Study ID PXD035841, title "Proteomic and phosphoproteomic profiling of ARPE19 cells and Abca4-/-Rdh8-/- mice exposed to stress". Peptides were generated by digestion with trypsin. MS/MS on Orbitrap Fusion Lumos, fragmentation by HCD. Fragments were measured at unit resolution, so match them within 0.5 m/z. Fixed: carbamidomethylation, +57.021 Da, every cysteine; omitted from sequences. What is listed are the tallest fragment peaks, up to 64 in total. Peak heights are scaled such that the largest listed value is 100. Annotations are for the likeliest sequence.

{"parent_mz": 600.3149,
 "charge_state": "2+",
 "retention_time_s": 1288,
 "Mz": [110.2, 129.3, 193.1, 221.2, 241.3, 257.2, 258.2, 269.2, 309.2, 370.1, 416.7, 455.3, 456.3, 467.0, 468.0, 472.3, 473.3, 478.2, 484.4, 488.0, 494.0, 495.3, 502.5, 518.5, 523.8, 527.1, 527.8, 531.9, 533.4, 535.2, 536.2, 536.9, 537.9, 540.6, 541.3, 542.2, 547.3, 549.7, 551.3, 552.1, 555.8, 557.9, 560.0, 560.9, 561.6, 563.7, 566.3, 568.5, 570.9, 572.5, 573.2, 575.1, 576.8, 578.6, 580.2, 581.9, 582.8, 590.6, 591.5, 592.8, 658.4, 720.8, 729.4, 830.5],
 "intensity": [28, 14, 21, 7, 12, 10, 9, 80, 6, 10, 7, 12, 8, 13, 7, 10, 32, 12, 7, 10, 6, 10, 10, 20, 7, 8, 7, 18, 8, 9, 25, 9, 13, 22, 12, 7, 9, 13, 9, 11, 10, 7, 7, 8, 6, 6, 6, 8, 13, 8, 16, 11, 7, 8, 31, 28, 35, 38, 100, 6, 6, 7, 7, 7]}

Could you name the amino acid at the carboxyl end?
Lysine [K].

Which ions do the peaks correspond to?
y_4 473.3
y_6 +GK 658.4
y_7 +A 729.4
y_8 +T 830.5
y_10++ +MT 531.9
b_2 +HM 269.2
b_3 +T 370.1
y_2-H2O 257.2
y_4-H2O 455.3
a_2 241.3
precursor-H2O++ 591.5

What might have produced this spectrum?
HMTTAGKPTQK
Probability correct: 0.99

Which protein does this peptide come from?
Recoverin (Rcvrn, P34057, Mus musculus), residues 91 to 101.

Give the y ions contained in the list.
y4, y6, y7, y8 and y10.

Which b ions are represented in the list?
b2 and b3.

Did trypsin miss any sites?
Count: 0.